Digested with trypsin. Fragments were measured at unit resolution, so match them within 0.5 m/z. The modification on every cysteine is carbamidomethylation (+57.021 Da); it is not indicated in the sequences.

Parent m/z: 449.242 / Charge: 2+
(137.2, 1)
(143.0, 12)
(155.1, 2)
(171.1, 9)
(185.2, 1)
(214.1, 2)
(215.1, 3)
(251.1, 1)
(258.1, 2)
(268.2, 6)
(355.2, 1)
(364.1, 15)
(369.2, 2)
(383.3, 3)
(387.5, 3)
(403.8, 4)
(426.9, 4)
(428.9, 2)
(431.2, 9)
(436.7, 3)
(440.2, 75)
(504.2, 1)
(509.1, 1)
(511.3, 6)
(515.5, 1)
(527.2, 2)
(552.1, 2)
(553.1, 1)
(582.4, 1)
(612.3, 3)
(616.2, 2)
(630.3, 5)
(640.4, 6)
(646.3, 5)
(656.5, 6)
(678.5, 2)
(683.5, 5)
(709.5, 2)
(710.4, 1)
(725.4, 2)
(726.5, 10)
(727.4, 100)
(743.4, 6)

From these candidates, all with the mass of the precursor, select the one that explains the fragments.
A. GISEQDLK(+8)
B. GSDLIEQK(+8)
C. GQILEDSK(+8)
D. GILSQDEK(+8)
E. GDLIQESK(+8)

Option A, GISEQDLK(+8).

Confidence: 99%
Marked peaks:
143.0,a2
155.1,y1
171.1,b2
258.1,b3
268.2,y2
364.1,y6^2
383.3,y3
440.2,prec-18^2
511.3,y4
612.3,b6-18
630.3,b6
640.4,y5
725.4,b7-18
726.5,b7-17
727.4,y6
743.4,b7